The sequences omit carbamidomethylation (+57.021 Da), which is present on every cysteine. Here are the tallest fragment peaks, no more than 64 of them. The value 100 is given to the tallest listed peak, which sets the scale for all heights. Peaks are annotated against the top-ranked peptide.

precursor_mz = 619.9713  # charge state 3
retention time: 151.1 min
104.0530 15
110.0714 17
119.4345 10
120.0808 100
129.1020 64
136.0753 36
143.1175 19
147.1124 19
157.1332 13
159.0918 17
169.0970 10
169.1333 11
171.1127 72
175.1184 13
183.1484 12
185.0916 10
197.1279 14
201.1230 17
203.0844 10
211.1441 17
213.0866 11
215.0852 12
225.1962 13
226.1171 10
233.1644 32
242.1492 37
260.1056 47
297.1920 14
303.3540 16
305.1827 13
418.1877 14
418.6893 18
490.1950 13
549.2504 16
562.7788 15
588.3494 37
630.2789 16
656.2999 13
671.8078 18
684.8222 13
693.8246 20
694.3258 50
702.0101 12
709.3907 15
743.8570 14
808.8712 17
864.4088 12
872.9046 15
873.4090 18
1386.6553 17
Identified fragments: y1 +K (147.1124); y3 +TG (305.1827); y5 +DE (549.2504); y12 (1386.6553); y12^2 (693.8246); y14^2 +MV (808.8712); y16^2 +GA (872.9046); b2 +LG (171.1127); b3 +A (242.1492); y1-H2O (129.1020); y12-H2O^2 (684.8222); a2 (143.1175); int GAM (260.1056); imm M (104.0530); imm F (120.0808); y16^2+i (873.4090)
Possible peptides:
1. LGAMVPLDLTFIDETGK + a calcium ion in place of two protons (+37.947 Da) (site open) (weak)

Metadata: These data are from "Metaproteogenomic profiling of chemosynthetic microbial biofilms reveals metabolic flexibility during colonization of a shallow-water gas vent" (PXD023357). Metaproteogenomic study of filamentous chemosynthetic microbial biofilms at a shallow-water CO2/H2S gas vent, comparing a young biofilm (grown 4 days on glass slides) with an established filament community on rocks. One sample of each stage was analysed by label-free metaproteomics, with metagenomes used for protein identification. Conditions of this sample: organism: microbial mat metagenome (Epsilon- and Gammaproteobacteria); material: filamentous microbial biofilm; setting: shallow-water marine gas vent, about 3 m depth; extract: total protein, Laemmli buffer and urea, in-gel trypsin digest; method: label-free nanoLC-MS/MS, C18, Q Exactive HF, data-dependent acquisition. The proteins underwent trypsin digestion.